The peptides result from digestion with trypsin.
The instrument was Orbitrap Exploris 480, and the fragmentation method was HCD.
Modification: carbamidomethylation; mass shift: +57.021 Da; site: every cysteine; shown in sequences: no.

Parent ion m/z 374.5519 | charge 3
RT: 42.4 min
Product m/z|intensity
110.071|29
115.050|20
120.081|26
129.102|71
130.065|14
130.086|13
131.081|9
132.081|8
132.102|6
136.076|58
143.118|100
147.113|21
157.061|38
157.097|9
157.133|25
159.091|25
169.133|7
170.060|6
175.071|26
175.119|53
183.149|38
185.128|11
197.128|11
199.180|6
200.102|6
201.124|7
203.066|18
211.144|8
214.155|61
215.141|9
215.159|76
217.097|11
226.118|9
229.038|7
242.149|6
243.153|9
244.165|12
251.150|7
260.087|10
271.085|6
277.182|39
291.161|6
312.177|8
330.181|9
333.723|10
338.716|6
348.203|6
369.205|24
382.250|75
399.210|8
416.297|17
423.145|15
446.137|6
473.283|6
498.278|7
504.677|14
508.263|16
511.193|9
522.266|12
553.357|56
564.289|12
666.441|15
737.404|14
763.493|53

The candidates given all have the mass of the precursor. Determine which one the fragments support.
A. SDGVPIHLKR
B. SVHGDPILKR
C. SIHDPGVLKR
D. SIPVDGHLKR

A, peptide SDGVPIHLKR. Looking at matched b and y ions, we get 10 for A, 2 for B, 3 for C and 5 for D.

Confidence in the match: 99%
Labelled peaks:
ion	m/z
imm. H	110.07
a2	175.07
y1	175.12
b2	203.07
b3	260.09
y4^2+	277.18
y5^2+	333.72
PIH internal	348.20
y6^2+	382.25
y3	416.30
y4	553.36
y5	666.44
y6	763.49